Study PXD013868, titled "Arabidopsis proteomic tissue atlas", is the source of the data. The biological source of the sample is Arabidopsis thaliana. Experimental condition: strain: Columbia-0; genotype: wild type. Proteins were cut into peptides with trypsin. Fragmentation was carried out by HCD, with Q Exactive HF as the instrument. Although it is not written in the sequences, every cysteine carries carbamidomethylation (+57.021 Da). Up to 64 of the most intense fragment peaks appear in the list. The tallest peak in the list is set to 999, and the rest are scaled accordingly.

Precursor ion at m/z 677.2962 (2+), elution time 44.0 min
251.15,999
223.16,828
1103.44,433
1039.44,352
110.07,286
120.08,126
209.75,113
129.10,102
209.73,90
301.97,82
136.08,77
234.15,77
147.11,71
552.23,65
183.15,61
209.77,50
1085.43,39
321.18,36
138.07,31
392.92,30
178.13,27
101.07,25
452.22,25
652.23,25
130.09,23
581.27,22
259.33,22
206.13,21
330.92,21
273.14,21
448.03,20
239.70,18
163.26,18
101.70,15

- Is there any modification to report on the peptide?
  Yes, this peptide has oxidation on M4.

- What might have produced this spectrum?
  - HLPM(+15.99)YDEMSSK (confidence 98%)

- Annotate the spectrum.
  * 110.07 = H immonium
* 129.10 = y1-H2O
* 130.09 = y1-NH3
* 136.08 = Y immonium
* 147.11 = y1
* 223.16 = a2
* 234.15 = y2
* 251.15 = b2
* 321.18 = y3
* 452.22 = y4
* 552.23 = y9²⁺
* 581.27 = y5
* 1039.44 = y9-CH4SO
* 1085.43 = y9-H2O
* 1103.44 = y9

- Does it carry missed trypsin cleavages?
  No.

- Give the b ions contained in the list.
  b2.